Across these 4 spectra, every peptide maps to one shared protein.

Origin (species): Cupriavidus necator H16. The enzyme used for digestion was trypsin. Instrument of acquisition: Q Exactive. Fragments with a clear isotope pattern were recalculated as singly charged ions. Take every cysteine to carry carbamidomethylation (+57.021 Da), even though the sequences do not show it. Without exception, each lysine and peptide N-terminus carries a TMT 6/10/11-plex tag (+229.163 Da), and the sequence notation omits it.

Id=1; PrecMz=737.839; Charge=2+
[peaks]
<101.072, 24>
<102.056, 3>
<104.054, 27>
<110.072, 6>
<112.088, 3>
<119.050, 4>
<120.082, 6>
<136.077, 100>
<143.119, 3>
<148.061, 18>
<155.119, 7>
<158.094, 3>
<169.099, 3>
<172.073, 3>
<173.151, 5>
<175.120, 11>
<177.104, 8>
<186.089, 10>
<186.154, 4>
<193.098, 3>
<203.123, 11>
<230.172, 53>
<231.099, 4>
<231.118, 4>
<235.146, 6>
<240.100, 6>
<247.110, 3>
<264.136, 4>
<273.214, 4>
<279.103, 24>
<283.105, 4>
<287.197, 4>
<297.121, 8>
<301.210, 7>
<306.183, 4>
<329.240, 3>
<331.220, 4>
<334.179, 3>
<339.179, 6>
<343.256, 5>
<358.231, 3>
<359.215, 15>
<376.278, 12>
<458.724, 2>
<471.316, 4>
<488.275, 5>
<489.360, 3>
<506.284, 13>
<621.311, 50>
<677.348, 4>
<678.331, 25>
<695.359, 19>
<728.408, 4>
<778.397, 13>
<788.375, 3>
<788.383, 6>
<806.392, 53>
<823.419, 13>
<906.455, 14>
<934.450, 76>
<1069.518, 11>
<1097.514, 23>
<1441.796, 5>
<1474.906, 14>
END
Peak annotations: 148.061 y1, 279.103 y2, 359.215 b1, 506.284 b2, 621.311 b3, 678.331 b4, 806.392 b5, 934.450 b6, 1097.514 b7, 488.275 b2-H2O, 788.375 b5-H2O, 331.220 a1, 778.397 a5, 906.455 a6, 1069.518 a7, 158.094 GQ-CO internal, 186.089 GQ internal, 203.123 VM-CO internal, 231.118 VM internal, 101.072 immonium Q, 102.056 immonium E, 104.054 immonium M, 120.082 immonium F, 136.077 immonium Y, 230.172 tag ion
Best match: EFDGQQYVME, probability 99%

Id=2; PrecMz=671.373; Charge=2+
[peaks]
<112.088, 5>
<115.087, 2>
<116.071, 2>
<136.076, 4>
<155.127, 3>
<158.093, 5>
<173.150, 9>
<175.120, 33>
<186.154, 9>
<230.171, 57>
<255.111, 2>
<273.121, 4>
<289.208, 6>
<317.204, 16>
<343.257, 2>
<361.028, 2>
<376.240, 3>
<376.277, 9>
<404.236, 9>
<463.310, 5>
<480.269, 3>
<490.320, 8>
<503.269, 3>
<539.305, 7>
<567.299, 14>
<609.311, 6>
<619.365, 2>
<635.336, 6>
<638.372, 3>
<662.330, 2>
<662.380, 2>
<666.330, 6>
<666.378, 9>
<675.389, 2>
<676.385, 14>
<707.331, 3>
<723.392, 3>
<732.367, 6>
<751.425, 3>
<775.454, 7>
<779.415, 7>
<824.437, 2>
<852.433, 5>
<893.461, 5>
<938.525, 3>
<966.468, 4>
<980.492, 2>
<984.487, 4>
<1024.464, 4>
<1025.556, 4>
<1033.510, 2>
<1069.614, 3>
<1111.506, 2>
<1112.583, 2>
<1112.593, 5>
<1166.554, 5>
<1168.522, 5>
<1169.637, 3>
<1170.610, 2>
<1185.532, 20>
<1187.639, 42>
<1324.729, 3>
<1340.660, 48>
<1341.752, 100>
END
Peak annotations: 376.277 y1, 490.320 y2, 619.365 y3, 676.385 y4, 775.454 y5, 938.525 y6, 1025.556 y7, 317.204 b1, 404.236 b2, 567.299 b3, 723.392 b5, 852.433 b6, 966.468 b7, 289.208 a1, 376.240 a2, 539.305 a3, 824.437 a6, 1341.752 precursor, 136.076 immonium Y, 230.171 tag ion
Best match: SSYVGENK, probability 99%

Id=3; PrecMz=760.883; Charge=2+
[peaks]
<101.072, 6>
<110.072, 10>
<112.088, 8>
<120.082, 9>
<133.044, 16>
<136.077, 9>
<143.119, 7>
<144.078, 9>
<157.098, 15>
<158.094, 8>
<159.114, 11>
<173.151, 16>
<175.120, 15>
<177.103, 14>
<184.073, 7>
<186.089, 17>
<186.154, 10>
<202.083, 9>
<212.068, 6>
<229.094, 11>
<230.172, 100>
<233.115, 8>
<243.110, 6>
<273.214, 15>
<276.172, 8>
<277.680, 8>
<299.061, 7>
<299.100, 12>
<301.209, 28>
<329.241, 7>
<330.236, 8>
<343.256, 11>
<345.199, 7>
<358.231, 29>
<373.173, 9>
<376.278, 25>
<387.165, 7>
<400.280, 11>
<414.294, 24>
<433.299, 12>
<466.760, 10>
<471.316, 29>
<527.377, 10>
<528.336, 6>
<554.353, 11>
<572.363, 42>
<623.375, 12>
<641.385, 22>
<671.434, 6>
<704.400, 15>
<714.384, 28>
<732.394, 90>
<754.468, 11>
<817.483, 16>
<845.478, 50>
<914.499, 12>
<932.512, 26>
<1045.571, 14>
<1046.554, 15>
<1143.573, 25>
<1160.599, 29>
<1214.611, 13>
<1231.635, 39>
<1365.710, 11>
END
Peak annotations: 233.115 y2, 358.231 b1, 471.316 b2, 572.363 b3, 732.394 b4, 845.478 b5, 932.512 b6, 1046.554 b7, 1160.599 b8, 1231.635 b9, 554.353 b3-H2O, 714.384 b4-H2O, 914.499 b6-H2O, 1143.573 b8-NH3, 1214.611 b9-NH3, 330.236 a1, 704.400 a4, 817.483 a5, 157.098 GV internal, 158.094 NA-CO internal, 184.073 SN-H2O internal, 186.089 NA internal, 202.083 SN internal, 229.094 NN internal, 243.110 NAG internal, 387.165 SNNA internal, 101.072 immonium Q, 133.044 immonium C(cam), 230.172 tag ion
Best match: QLTCISNNAGVD, probability 99%

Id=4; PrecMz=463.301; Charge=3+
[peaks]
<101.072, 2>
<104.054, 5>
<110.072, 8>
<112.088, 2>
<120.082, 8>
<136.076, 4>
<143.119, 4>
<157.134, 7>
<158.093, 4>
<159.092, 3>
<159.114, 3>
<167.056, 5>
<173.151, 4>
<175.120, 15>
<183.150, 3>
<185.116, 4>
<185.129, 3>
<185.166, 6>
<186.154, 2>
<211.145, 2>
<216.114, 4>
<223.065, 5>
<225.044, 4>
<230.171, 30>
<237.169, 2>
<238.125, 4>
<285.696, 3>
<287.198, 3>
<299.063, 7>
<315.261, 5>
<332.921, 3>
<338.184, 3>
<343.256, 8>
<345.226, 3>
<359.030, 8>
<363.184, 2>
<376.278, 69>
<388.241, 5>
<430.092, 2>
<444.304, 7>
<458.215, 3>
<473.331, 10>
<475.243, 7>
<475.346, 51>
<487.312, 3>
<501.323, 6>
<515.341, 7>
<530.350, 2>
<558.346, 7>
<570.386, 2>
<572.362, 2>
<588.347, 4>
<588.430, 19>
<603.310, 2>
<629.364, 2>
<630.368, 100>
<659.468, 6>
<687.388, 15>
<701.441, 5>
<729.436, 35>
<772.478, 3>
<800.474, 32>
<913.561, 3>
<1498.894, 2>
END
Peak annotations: 376.278 y1, 475.346 y2, 588.430 y3, 659.468 y4, 343.256 b1, 444.304 b2, 515.341 b3, 630.368 b4, 729.436 b5, 800.474 b6, 913.561 b7, 315.261 a1, 701.441 a5, 772.478 a6, 157.134 AL-CO internal, 185.129 AL internal, 230.171 tag ion
Best match: LTADVALVK, probability 99%

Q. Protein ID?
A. CoA transferase subunit A (H16_A1331, Q0KC00).

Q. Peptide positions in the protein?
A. QLTCISNNAGVD (47-58), SSYVGENK (76-83), EFDGQQYVME (136-145), LTADVALVK (148-156).

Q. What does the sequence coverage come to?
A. They cover 17% of the protein, 39 of its 233 residues.